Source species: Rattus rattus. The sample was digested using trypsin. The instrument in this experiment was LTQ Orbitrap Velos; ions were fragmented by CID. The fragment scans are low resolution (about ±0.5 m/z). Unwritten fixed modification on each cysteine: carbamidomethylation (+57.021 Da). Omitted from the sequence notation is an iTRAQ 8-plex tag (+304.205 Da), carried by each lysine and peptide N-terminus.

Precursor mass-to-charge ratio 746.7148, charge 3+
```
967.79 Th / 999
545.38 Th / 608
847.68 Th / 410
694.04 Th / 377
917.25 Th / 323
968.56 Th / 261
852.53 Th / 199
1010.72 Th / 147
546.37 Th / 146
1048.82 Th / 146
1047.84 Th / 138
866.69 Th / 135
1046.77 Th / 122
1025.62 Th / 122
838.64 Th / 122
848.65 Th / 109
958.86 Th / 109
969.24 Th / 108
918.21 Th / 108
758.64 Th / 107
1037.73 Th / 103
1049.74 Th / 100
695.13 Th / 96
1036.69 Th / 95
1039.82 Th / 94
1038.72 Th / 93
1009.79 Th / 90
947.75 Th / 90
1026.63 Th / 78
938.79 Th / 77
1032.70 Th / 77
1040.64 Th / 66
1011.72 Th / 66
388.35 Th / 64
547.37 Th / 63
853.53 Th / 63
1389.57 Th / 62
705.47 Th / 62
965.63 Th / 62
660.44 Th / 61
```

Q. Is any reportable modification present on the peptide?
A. No, none.

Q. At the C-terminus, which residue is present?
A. Arginine, written R.

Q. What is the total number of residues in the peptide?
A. Its length is 17 residues.

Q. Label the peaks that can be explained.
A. y5 (545.38) | y6 (660.44) | y12 2+ (694.04) | y13 2+ (758.64) | y15 2+ (866.69) | y16 2+ (917.25) | b5 (852.53) | b6 (965.63) | b7 (1036.69) | b12 2+ (847.68) | b14 2+ (947.75) | b16 2+ (1032.70) | y9-NH3 (1025.62) | b4-H2O (705.47) | b12-H2O 2+ (838.64) | b14-H2O 2+ (938.79) | y5 isotope (546.37) | b5 isotope (853.53) | y9-NH3 isotope (1026.63)

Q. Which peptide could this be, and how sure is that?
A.
1. TTSEELACPREDLSVAR (confidence 0.99)